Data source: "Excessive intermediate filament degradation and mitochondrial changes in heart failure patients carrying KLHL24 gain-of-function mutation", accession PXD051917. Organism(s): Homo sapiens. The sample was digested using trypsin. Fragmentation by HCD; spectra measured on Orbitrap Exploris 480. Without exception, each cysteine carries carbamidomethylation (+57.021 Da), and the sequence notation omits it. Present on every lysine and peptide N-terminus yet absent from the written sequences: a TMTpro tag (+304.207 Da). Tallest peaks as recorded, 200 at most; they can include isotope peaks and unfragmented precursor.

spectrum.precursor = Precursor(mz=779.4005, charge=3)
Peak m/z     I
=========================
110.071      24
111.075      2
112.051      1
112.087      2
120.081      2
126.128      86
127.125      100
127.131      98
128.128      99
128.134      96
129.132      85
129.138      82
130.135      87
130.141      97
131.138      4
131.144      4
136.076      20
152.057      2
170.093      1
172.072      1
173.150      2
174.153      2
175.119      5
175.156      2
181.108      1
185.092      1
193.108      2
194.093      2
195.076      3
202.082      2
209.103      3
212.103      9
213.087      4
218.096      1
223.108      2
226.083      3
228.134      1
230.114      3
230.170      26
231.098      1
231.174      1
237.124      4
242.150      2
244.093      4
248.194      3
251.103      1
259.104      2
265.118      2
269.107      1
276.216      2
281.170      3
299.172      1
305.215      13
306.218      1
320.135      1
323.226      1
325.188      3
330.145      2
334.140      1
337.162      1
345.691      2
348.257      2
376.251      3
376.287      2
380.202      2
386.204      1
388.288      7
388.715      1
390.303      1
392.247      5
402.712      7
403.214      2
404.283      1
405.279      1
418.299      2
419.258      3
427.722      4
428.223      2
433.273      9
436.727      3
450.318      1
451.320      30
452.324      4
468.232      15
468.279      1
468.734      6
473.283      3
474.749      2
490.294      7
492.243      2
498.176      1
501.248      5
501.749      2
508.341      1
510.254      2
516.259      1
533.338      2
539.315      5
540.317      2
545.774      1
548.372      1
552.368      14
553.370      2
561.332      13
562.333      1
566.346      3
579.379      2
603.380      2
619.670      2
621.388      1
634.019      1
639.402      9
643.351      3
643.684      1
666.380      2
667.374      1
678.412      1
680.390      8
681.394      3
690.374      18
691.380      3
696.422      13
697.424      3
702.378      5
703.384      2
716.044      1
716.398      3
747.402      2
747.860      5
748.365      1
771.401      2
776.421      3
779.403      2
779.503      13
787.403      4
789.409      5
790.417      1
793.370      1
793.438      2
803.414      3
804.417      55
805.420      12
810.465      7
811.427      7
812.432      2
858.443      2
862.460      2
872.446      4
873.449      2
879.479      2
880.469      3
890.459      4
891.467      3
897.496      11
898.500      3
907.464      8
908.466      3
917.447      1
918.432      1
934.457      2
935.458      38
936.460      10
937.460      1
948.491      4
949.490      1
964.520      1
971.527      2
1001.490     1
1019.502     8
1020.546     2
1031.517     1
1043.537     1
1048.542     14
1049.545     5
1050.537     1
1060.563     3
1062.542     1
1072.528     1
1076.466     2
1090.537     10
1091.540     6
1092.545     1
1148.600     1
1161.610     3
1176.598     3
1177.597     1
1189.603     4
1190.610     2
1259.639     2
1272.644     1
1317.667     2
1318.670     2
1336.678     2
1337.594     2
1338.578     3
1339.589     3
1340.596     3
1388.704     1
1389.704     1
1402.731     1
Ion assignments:
y1	451.320
y2	566.346
y3	680.390
y4	811.427
y5	948.491
y5^2+	474.749
b1	392.247
b2	539.315
b3	702.378
b4	789.409
b5	890.459
b6	1019.502
b7	1090.537
b8	1189.603
b9	1317.667
b10	1388.704
b4-H2O	771.401
b5-H2O	872.446
b6-H2O	1001.490
b7-H2O	1072.528
a5	862.460
a7	1062.542
a8	1161.610
precursor^3+	779.403
int. AVQ	299.172
int. QAH	337.162
int. HMND	498.176
H immonium	110.071
F immonium	120.081
Y immonium	136.076
whole tag	305.215
reporter	126.128
reporter	127.125
reporter	127.131
reporter	128.128
reporter	128.134
reporter	129.132
reporter	129.138
reporter	130.135
reporter	130.141
reporter	131.138
reporter	131.144
H immonium 13C	111.075
whole tag 13C	306.218
y1 13C	452.324
b2 13C	540.317
y3 13C	681.394
b3 13C	703.384
b4 13C	790.417
y4 13C	812.432
b5-H2O 13C	873.449
b5 13C	891.467
y5 13C	949.490
b7 13C	1091.540
b7 13C2	1092.545
b8 13C	1190.610
b9 13C	1318.670
b10 13C	1389.704
Hits: {"SFYSTEAVQAHMNDK": "99%"}
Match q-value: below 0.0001
Protein's organism: Homo sapiens
Order not shown by the fragments: none